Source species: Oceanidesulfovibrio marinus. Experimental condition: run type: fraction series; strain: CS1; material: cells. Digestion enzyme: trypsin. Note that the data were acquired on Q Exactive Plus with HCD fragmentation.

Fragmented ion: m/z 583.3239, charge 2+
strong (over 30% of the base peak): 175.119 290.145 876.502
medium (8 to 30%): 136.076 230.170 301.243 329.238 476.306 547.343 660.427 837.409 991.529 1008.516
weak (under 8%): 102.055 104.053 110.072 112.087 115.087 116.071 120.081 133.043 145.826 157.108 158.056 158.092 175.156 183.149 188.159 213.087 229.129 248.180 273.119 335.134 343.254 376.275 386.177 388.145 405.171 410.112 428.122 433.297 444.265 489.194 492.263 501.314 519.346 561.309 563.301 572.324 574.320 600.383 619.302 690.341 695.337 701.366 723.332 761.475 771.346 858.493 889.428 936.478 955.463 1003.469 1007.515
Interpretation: [TMT6plex]-VFALTDDR (0.99)
Mods: a TMT 6/10/11-plex tag on the N-terminus
Formula: C49[13C]4H85N12[15N]O16
Monoisotopic mass: 1164.6342 Da
Error: -0.8 ppm
Intensity explained: 75%
Labelled peaks: 290.145 -> y2, 175.119 -> y1, 876.502 -> b6, 230.170 -> whole tag, 329.238 -> b1, 547.343 -> b3, 301.243 -> a1, 660.427 -> b4, 837.409 -> y7, 476.306 -> b2, 991.529 -> b7, 273.119 -> y2-17, 158.092 -> y1-17, 761.475 -> b5, 112.087 -> immonium R-17, 690.341 -> y6, 120.081 -> immonium F, 574.320 -> precursor-18^2, 388.145 -> y3-17, 619.302 -> y5, 489.194 -> y4-17, 157.108 -> y1-18, 405.171 -> y3, 858.493 -> b6-18, 519.346 -> a3